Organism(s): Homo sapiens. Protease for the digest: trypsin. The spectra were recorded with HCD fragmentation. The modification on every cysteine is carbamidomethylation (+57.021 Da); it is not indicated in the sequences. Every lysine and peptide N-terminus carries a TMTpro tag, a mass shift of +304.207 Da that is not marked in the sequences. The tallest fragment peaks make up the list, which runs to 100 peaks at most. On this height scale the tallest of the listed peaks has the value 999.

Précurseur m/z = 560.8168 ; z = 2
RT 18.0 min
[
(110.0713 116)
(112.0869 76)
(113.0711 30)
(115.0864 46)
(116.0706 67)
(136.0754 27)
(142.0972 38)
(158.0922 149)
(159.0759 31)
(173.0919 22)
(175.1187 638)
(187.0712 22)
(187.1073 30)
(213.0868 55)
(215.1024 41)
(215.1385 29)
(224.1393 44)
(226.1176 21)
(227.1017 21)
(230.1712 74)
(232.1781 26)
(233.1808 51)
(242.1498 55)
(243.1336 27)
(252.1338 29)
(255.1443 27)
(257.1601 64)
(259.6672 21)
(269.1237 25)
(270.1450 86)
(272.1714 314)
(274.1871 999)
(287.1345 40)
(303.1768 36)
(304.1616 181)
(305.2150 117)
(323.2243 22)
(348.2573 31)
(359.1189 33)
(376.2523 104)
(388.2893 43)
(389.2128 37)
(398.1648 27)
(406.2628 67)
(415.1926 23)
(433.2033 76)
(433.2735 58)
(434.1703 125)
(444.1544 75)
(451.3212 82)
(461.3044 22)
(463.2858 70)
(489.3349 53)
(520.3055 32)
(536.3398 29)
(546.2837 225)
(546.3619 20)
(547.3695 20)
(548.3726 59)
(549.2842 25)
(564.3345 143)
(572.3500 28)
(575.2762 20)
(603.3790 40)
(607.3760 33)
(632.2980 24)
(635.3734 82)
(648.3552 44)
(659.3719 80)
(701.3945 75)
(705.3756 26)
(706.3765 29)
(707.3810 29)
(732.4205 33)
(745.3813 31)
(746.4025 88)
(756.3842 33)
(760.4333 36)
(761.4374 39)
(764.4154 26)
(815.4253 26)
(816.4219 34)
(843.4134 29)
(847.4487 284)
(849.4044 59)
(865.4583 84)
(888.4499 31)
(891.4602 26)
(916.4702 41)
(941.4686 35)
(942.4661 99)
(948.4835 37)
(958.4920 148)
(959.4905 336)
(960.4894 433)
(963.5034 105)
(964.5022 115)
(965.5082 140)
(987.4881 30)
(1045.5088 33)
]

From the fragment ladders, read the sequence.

A neutral mass of 1119.619 Da follows from the precursor at m/z 560.8168 with charge 2+.

y ladder as read from the C-terminus, with water plus a proton (19.018) as the base:
y1 175.1187: +156.1009 = R
y2 274.1871: +99.0684 = V
y3 389.2128: +115.0257 = D
y(n) 575.2762: +186.0634 = a mass that would fit W, or A + D, or E + G
y(n) 632.2980: +57.0218 = G
y(n) 745.3813: +113.0833 = L/I
From the end of the y ladder to the whole peptide (MH+): 375.25 = A with the terminal +304.21

From a start of one proton (1.007), the b ions read from the N-terminal end:
b1 376.2523: +375.2450 = A with the terminal +304.21
b2 489.3349: +113.0826 = L/I
b3 546.3619: +57.0270 = G
b4 603.3790: +57.0171 = G
b5 732.4205: +129.0415 = E
b6 847.4487: +115.0282 = D
Between the last b ion and the whole peptide (MH+ - H2O): 255.17 = a mass that would fit R + V

ALGGEDVR, calculated mass 1119.621 Da, is the peptide that was matched. The ladders do not distinguish L from I.

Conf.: 99%
Peak identities: 112.0869: imm R-NH3 | 158.0922: y1-NH3 | 175.1187: y1 | 257.1601: y2-NH3 | 274.1871: y2 | 305.2150: whole tag | 348.2573: a1 | 359.1189: internal-GGED | 376.2523: b1 | 389.2128: y3 | 489.3349: b2 | 546.3619: b3 | 575.2762: y5 | 603.3790: b4 | 632.2980: y6 | 732.4205: b5 | 745.3813: y7 | 847.4487: b6